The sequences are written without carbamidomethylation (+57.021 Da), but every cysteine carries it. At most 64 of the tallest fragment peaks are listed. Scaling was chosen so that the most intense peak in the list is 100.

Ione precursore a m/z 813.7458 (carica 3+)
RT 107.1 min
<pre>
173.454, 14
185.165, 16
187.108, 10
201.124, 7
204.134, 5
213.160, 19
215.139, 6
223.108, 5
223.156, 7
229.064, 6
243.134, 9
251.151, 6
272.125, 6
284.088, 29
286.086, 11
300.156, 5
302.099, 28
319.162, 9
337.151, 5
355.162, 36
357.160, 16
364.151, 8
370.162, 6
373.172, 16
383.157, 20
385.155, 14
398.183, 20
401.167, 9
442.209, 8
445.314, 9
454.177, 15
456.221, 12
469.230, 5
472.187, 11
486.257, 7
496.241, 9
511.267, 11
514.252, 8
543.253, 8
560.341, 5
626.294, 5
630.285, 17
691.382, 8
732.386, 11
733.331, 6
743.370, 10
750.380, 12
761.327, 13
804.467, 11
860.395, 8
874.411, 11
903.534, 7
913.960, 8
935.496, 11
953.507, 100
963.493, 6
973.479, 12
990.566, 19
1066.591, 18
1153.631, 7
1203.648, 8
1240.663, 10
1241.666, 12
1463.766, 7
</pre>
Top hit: EGDVLVTFDPYHIPIISSHDGK - 99%
Modifications: none
Elemental formula: C111H167N27O35
Calculated mass: 2438.2118 Da
Error: +1.5 ppm
Matched intensity: 59%
Backbone bonds with an ion: 14 of 21
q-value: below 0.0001
Organism: Fusobacterium nucleatum
Neutral mass: 2438.216 Da
Order taken from the database: E1-D3, T7-D9, P10-Y11, P14-I15, G21-K22
Fragment ions: 204.134 y2, 319.162 y3, 456.221 y4, 543.253 y5, 630.285 y6, 743.370 y7, 953.507 y9, 1066.591 y10, 1203.648 y11, 1463.766 y13, 732.386 y13++, 913.960 y16++, 963.493 y17++, 302.099 b3, 401.167 b4, 514.252 b5, 187.108 y2-NH3, 935.496 y9-H2O, 284.088 b3-H2O, 383.157 b4-H2O, 496.241 b5-H2O, 373.172 a4, 486.257 a5, 185.165 int(VL-CO), 201.124 int(VT), 213.160 int(VL), 223.156 int(HI-CO), 251.151 int(HI), 272.125 int(GDV), 364.151 int(TFD), 398.183 int(PYH), 511.267 int(PYHI)

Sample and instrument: Sample species: Fusobacterium nucleatum subsp. nucleatum ATCC 23726. Sample details: strain: ATCC 23726; material: cells; genome: NZ_CP028109.1. Proteins were subjected to digestion with trypsin. Mass spectrometer Orbitrap Fusion, fragmentation HCD.